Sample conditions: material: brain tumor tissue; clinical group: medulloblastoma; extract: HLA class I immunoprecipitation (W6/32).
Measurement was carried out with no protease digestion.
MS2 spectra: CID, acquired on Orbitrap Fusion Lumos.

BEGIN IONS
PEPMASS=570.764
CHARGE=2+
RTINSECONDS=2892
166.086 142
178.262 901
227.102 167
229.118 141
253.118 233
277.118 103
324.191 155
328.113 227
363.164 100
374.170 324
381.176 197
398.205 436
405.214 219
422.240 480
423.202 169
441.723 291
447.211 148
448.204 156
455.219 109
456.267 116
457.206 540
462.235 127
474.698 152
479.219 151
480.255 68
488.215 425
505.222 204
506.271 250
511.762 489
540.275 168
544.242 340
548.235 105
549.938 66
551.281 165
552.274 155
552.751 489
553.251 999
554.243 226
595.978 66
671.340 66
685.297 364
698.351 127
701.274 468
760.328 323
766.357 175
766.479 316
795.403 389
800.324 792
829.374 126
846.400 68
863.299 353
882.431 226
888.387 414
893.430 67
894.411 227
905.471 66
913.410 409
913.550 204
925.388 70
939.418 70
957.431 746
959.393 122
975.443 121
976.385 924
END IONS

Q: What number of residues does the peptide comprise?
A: It has 9 residues.

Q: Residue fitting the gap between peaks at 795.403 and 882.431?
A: The gap comes to 87.028. The residue that fits is serine (S), residue mass 87.032.

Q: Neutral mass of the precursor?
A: A neutral mass of 1139.513 Da follows from (m/z − 1.00728) × 2.

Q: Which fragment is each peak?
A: {"y1 +F": 166.086, "y3 +KQ": 422.240, "y4 +E": 551.281, "y5 +F": 698.351, "y6 +P": 795.403, "y6^2": 398.205, "y7 +S": 882.431, "y7^2": 441.723, "b8": 975.443, "y2-NH3": 277.118, "y3-NH3": 405.214, "b3-H2O": 328.113, "b6-H2O": 701.274, "b7-H2O": 829.374, "b8-H2O": 957.431, "b8-H2O^2": 479.219, "internal PFE": 374.170}

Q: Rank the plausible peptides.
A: EESPFEKQF
Confidence in the match: 99%

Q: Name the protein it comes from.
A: Dual specificity protein phosphatase 16 (DUSP16, Q9BY84), residues 615 to 623.

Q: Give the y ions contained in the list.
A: y1, y3, y4, y5, y6 and y7.

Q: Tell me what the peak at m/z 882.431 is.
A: At m/z 882.431: y7, corresponding to the last 7 residues (SPFEKQF), charge 1+.

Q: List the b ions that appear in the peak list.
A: b8.